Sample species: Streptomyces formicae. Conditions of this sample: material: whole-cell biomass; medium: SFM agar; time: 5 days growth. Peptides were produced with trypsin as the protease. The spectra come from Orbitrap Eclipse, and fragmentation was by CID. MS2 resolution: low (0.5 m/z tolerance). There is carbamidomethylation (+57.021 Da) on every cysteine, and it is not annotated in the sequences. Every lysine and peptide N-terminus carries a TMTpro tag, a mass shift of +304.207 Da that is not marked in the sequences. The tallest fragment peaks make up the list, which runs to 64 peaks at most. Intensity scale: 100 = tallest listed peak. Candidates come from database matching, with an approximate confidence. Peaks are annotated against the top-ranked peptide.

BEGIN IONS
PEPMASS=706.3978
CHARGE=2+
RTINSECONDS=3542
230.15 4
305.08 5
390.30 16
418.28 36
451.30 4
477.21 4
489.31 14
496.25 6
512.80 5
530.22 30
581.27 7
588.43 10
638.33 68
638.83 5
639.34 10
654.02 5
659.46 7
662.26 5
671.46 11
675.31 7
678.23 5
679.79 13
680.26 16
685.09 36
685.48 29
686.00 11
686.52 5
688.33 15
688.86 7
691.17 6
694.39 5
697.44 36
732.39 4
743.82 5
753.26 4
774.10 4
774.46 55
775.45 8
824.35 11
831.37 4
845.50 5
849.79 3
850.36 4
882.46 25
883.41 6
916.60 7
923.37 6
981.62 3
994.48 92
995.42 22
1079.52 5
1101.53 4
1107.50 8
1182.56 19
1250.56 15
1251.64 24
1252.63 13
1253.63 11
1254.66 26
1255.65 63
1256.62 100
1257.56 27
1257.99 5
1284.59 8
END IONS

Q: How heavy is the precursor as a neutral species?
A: Subtract 1.00728 from the m/z and multiply the result by 2: 1410.781 Da.

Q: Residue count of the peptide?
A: The peptide has 11 residues.

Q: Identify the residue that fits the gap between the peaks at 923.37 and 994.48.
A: The gap equals 71.11 and corresponds to alanine (A), which has a residue mass of 71.04.

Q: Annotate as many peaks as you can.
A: 496.25 is y4+; 638.33 is y6+; 753.26 is y7+; 824.35 is y8+; 923.37 is y9+; 994.48 is y10+; 418.28 is b1+; 489.31 is b2+; 588.43 is b3+; 659.46 is b4+; 774.46 is b5+; 845.50 is b6+; 916.60 is b7+; 1079.52 is b8+; 390.30 is a1+; 697.44 is p-H2O++; 775.45 is b5+ isotope; 995.42 is y10+ isotope

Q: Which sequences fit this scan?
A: IAVADAAYGTR
Confidence: almost certain, 99%

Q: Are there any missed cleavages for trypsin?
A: Missed cleavages: none.

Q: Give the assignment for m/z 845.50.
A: What appears at m/z 845.50 is b6+, namely the first 6 residues (IAVADA), charge 1+.